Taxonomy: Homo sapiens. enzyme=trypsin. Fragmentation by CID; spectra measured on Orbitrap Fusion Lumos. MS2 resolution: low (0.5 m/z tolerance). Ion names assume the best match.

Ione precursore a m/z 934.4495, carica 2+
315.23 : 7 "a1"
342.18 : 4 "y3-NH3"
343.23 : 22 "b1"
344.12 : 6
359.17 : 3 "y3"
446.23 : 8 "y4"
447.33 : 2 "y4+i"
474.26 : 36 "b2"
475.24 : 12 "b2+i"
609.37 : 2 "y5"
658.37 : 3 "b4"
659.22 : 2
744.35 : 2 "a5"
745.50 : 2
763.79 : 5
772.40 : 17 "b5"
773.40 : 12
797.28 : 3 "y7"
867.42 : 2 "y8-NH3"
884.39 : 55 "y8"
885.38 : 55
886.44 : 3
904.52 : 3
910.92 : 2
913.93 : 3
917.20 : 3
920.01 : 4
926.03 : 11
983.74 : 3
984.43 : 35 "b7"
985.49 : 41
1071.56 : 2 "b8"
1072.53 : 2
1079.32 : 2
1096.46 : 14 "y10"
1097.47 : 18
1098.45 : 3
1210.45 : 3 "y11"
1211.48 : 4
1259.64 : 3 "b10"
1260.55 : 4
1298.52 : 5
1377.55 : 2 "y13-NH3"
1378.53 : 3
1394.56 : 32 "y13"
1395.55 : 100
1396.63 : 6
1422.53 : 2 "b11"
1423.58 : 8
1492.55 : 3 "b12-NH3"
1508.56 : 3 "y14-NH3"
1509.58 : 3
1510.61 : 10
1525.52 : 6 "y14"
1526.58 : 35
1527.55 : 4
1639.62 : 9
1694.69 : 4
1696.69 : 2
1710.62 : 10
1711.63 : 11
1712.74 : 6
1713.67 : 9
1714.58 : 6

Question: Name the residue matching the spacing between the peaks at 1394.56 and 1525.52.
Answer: Difference 130.96, in line with methionine (M) (residue mass 131.04).

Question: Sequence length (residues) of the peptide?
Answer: Number of residues: 15.

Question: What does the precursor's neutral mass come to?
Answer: 1866.884 Da = 2 × (m/z − 1.00728).

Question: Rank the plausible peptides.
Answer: [+229.1629]-LMPSNPDSGMYSPSR
Match confidence: high, 99%

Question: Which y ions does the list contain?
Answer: y3, y4, y5, y7, y8, y10, y11, y13 and y14.

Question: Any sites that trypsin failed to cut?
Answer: No missed sites.

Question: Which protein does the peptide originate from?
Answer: AT-rich interactive domain-containing protein 1A (ARID1A, O14497), residues 1309 to 1323.